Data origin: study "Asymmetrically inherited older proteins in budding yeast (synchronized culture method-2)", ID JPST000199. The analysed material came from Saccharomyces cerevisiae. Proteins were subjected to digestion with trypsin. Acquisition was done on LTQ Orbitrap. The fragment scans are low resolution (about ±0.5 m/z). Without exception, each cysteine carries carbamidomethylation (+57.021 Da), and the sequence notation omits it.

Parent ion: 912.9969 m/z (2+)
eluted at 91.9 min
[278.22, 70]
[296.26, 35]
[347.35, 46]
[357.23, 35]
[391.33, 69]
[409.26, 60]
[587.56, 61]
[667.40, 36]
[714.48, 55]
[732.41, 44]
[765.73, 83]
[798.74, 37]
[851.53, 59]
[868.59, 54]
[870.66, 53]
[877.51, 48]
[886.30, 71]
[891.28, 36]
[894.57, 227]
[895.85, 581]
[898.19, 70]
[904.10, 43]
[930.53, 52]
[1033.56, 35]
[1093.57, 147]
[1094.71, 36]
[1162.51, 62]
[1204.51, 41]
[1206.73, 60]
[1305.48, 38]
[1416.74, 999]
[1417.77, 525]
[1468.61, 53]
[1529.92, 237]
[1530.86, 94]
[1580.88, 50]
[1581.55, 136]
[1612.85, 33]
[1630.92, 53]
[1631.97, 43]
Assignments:
- 278.22: b3-H2O
- 296.26: b3
- 391.33: b4-H2O
- 409.26: b4
- 587.56: y5
- 714.48: b7-H2O
- 732.41: b7
- 765.73: y13++
- 877.51: b8-H2O
- 904.10: parent-H2O++
- 930.53: y8
- 1093.57: y9
- 1094.71: y9 13C
- 1206.73: y10
- 1416.74: y12
- 1417.77: y12 13C
- 1529.92: y13
- 1530.86: y13 13C
- 1612.85: y14-H2O
- 1630.92: y14
- 1631.97: y14 13C
Potential peptides: {"GHTIPIIYVEDEVAIR": "90%"}
Modified residues: none; Molecular formula: C83H133N21O25; Mass error: +0.6 ppm; Bond coverage: 7 of 15; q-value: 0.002; Source protein: Transcription elongation factor SPT6 (SPT6, P23615); Organism: Saccharomyces cerevisiae; Neutral mass: 1823.979 Da; Order not shown by the fragments: G1-H2, P5-I6, V9-D11, E12-R16